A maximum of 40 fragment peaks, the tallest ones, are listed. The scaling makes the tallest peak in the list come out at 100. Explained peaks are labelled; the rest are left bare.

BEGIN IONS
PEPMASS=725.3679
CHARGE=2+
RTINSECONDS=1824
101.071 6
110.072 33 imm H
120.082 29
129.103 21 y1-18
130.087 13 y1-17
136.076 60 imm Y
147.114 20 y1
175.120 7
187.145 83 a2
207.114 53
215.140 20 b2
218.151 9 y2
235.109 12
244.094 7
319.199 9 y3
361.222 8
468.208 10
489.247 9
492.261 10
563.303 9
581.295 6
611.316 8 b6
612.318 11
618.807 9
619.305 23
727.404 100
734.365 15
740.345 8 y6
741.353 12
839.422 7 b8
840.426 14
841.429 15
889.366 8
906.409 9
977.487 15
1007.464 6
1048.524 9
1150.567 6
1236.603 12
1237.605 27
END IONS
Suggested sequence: TISTAHVEYETAK (confidence 0.99)
Formula: C63H100N16O23; Error: +4.5 ppm; Explained intensity: 39%; Bonds covered: 7 of 12; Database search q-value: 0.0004; Protein match: Elongation factor Tu, mitochondrial (TUF1, P02992); Taxon: Saccharomyces cerevisiae; Specificity: one end was not made by the enzyme

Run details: The analysed material came from Saccharomyces cerevisiae. Cleaved with trypsin. MS2 fragmentation method: HCD.